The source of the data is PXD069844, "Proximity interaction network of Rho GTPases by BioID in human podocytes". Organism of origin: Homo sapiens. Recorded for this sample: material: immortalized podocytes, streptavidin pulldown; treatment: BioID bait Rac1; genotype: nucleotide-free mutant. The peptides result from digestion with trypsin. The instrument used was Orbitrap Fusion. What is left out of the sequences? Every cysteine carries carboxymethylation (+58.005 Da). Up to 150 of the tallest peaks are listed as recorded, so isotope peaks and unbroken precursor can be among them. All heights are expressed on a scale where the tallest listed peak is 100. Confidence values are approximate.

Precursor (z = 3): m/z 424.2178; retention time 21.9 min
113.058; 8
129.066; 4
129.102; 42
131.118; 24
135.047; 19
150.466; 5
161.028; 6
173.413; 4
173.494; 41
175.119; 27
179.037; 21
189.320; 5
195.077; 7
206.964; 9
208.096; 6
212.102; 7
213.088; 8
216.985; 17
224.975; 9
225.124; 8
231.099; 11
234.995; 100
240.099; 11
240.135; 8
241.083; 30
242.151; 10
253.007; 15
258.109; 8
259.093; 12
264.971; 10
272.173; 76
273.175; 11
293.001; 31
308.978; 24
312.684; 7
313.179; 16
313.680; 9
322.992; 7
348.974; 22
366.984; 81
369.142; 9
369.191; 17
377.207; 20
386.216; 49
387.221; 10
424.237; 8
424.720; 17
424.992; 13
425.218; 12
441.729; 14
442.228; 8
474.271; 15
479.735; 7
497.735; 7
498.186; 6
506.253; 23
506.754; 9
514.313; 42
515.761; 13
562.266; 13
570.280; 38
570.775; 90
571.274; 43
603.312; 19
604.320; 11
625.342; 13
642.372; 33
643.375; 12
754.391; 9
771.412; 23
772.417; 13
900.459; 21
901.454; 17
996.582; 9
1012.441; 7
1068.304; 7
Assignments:
* 175.12 = y(1) +R
* 272.17 = y(2) +P
* 386.22 = y(3) +N
* 514.31 = y(4) +K
* 642.37 = y(5) +Q
* 771.41 = y(6) +E
* 900.46 = y(7) +E
* 242.15 = b(2) +LQ
* 369.19 = y(3)-NH3
* 625.34 = y(5)-NH3
* 313.18 = y(5)-NH3²⁺
* 754.39 = y(6)-NH3
* 377.21 = y(6)-H2O²⁺
* 441.73 = y(7)-H2O²⁺
* 506.25 = y(8)-H2O²⁺
* 570.28 = y(9)-H2O²⁺
* 570.78 = y(9)-NH3²⁺
* 225.12 = b(2)-NH3
* 212.10 = int(NP)
* 231.10 = int(EE-CO)
* 240.10 = int(QE-H2O)
* 241.08 = int(EE-H2O)
* 258.11 = int(QE)
* 259.09 = int(EE)
* 273.18 = y(2) 13C
* 313.68 = y(5)-NH3²⁺ 13C
* 387.22 = y(3) 13C
* 442.23 = y(7)-H2O²⁺ 13C
* 506.75 = y(8)-H2O²⁺ 13C
* 571.27 = y(9)-NH3²⁺ 13C
* 643.38 = y(5) 13C
* 772.42 = y(6) 13C
* 901.45 = y(7) 13C
What it could be: {"LQEEEQKNPR": "secure"}
Chemical formula: C52H87N17O20; Precursor mass error: +0.2 ppm; Matched intensity: 51%; Cleavages seen: 8 of 9; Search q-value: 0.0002; Observed mass: 1269.632 Da